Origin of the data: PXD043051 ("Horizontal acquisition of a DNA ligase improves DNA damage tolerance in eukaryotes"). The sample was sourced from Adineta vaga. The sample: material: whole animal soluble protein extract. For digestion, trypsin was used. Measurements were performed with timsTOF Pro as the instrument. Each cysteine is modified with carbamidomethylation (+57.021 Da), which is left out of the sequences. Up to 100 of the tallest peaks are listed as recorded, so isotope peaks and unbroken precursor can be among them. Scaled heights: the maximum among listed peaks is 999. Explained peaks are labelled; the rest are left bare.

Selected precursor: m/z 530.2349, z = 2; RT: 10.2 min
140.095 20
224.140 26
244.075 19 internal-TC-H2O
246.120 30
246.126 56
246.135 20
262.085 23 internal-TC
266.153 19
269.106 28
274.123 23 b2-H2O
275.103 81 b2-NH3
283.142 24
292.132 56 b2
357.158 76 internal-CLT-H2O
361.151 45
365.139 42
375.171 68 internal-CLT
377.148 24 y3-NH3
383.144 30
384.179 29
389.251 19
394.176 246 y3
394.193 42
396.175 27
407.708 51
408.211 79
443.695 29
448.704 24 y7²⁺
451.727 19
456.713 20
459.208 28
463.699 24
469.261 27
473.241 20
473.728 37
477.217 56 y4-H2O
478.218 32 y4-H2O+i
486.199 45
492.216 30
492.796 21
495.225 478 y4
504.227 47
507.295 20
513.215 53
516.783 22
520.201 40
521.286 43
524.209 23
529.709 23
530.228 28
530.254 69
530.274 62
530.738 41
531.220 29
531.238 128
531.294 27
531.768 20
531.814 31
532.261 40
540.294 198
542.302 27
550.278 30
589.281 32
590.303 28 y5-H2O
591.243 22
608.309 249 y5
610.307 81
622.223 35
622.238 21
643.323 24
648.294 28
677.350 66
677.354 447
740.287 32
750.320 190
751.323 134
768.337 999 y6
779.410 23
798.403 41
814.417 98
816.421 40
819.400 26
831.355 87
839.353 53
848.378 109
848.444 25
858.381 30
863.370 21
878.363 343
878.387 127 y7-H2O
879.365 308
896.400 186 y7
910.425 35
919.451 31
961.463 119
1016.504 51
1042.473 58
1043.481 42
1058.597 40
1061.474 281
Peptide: YQCLTCSK
Match confidence: 0.98
Modified residues: only the fixed ones
Formula: C43H70N12O15S2
Theoretical neutral mass: 1058.4525 Da
Error: +2.6 ppm
Intensity explained: 37%
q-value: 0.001
Measured neutral mass: 1058.455 Da
Apparently also in the isolation window: NMHHAFFR (2+), giving y3 469.26, y4 540.29, y5 677.35, y6 814.42